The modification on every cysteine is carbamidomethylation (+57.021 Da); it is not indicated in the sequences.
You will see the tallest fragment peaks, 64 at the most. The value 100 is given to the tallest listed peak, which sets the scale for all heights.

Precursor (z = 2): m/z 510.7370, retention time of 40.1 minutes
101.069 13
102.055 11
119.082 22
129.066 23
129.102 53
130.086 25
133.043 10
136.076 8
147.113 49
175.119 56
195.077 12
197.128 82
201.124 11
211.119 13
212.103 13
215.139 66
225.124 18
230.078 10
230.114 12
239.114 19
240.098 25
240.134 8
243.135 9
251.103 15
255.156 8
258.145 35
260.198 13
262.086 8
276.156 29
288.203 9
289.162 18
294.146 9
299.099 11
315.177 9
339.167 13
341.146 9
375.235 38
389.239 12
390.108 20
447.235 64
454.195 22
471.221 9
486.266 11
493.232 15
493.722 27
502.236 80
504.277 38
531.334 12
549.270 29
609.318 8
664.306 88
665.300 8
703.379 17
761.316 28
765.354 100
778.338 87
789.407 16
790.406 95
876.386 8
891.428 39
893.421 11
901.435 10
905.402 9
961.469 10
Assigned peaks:
- 147.113: y(1) +K
- 276.156: y(2) +E
- 389.239: y(3) +I
- 549.270: y(4) +C
- 664.306: y(5) +D
- 778.338: y(6) +N
- 891.428: y(7) +L
- 243.135: b(2) +EL
- 129.102: y(1)-H2O
- 130.086: y(1)-NH3
- 258.145: y(2)-H2O
- 761.316: y(6)-NH3
- 225.124: b(2)-H2O
- 339.167: b(3)-H2O
- 454.195: b(4)-H2O
- 102.055: a(1)
- 215.139: a(2)
- 390.108: internal NDC
- 133.043: immonium C(cam)
Best match: ELNDCIEK
Confidence: confident, 99%
Modifications: only the fixed ones
Formula: C41H69N11O17S
Order not fixed by the main ion series: none

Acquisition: Conditions of this sample: organism: Cuerna striata; material: spermatostyles (pooled from several males); extract: SDS-PAGE gel slice, in-gel tryptic digest; fraction: gel slice 2. The protease here was trypsin. The mass spectrometer was Orbitrap Fusion Lumos.